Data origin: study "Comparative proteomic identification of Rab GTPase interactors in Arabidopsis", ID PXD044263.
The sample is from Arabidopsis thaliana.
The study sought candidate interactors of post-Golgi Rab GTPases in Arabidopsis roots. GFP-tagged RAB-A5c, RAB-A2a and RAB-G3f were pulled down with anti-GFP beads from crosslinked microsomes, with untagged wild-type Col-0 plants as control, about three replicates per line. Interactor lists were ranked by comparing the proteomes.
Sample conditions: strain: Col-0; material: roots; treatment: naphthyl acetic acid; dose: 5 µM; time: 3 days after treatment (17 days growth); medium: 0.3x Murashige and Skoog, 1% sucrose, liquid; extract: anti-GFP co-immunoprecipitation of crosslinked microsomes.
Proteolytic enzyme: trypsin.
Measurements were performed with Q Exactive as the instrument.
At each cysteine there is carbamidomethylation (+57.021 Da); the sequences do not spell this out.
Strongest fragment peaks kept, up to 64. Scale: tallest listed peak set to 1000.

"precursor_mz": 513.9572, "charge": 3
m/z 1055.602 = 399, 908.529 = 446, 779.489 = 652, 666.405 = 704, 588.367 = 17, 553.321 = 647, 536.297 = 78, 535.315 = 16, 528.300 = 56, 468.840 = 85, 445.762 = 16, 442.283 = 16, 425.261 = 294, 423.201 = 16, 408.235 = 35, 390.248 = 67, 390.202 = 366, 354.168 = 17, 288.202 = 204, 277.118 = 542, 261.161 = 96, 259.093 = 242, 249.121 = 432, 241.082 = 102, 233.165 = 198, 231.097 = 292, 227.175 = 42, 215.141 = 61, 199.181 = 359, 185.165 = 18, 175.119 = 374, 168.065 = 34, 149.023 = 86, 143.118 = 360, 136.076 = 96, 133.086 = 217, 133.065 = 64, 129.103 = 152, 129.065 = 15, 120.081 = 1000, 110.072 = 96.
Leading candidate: EEIIFELLQHLR
Reliability: 99%
Modifications: none | Precursor error: +2.7 ppm | Cleavages seen: 9 of 11 | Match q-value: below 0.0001
Peak assignments: immonium H (110.072); immonium F (120.081); y1+ (175.119); int(II-CO) (199.181); int(II) (227.175); a2+ (231.097); int(IF-CO) (233.165); b2-H2O+ (241.082); b2+ (259.093); int(IF) (261.161); int(FE) (277.118); y2+ (288.202); b3-H2O+ (354.168); int(IFE) (390.202); y6++ (390.248); y3-NH3+ (408.235); y3+ (425.261); y7-H2O++ (445.762); y8++ (528.300); y4-NH3+ (536.297); y4+ (553.321); y5+ (666.405); y6+ (779.489); y7+ (908.529); y8+ (1055.602)